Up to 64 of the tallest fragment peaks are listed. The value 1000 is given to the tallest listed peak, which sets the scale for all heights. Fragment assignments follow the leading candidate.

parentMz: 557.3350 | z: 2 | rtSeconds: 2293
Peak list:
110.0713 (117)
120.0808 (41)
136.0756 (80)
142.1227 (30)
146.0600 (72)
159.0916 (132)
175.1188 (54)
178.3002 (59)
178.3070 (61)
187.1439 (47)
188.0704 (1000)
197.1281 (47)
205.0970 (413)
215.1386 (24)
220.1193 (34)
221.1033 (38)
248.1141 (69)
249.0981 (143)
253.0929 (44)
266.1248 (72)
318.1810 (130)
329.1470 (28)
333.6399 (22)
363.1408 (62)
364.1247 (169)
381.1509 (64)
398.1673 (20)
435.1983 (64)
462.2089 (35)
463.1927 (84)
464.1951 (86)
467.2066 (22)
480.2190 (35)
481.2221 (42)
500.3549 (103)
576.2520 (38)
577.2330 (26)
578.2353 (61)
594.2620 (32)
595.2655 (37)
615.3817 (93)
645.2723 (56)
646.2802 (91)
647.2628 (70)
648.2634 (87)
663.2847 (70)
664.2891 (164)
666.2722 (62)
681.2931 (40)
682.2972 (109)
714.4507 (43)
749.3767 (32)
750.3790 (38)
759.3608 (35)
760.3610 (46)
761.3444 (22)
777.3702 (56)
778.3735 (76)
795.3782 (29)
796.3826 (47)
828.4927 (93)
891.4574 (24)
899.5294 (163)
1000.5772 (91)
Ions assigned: [(175.1188, "y1"), (187.1439, "a2"), (197.1281, "b2-H2O"), (215.1386, "b2"), (500.3549, "y4"), (615.3817, "y5"), (714.4507, "y6"), (828.4927, "y7"), (899.5294, "y8"), (1000.5772, "y9")]
Rank 1: ITANVDLLVR (strong)
Modified residues: none | Chemical formula: C49H88N14O15 | Theoretical neutral mass: 1112.6554 Da | Matched intensity: 14% | Cleavages seen: 7 of 9 | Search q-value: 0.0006 | Observed mass: 1112.655 Da

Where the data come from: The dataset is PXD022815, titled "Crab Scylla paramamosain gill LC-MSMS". This sample is of Scylla paramamosain origin. The peptides result from digestion with trypsin. Fragment spectra were generated by HCD and measured on Orbitrap Fusion Lumos.